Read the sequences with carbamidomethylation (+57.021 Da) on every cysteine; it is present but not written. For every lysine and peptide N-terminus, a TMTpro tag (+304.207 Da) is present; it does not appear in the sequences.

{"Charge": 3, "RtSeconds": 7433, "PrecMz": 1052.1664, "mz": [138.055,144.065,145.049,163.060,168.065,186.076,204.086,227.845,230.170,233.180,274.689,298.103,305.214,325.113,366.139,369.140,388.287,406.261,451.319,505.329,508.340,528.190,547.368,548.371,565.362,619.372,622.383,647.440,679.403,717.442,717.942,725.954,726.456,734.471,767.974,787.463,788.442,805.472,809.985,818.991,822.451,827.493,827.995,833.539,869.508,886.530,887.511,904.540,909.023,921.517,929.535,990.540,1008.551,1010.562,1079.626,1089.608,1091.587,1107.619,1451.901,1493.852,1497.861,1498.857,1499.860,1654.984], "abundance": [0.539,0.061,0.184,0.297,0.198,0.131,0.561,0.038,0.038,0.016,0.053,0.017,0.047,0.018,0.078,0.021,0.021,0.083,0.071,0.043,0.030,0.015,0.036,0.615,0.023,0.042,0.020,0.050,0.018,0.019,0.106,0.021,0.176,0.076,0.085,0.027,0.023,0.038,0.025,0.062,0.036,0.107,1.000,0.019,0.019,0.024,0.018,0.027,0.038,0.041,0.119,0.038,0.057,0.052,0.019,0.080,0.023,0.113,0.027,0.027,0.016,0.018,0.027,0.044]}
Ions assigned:
  451.319 y1 +K
  548.371 y2 +P
  274.689 y2^2
  647.440 y3 +V
  734.471 y4 +S
  833.539 y5 +V
  406.261 b1 +T
  505.329 b2 +V
  619.372 b3 +N
  805.472 b5 +VS
  904.540 b6 +V
  717.442 y4-NH3
  787.463 b5-H2O
  788.442 b5-NH3
  886.530 b6-H2O
  887.511 b6-NH3
  138.055 HexNAc fragment oxonium
  144.065 HexNAc fragment oxonium
  168.065 HexNAc-2H2O oxonium
  186.076 HexNAc-H2O oxonium
  204.086 HexNAc oxonium
  366.139 HexHexNAc oxonium
  528.190 Hex2HexNAc oxonium
  726.456 Y0^2
  827.995 Y1^2
  929.535 Y2^2
  1010.562 Y3^2
  1091.587 Y4^2
  1451.901 Y0
  1654.984 Y1
  305.214 cleaved tag
Match: TVN[+1702.5813]VSVPK
How sure: strong
Mods: an N-glycan of composition HexNAc2Hex8 on N3
Precursor mass error: -1.4 ppm
Explained intensity: 72%
Bond coverage: 7 of 7
Neutral mass: 3153.477 Da

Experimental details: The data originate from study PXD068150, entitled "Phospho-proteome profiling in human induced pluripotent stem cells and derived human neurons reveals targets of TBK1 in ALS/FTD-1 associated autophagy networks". The sample derives from Homo sapiens. Recorded for this sample: method: TMTpro 18-plex, Orbitrap HCD MS2. The sample was digested using trypsin. Fragmented using HCD.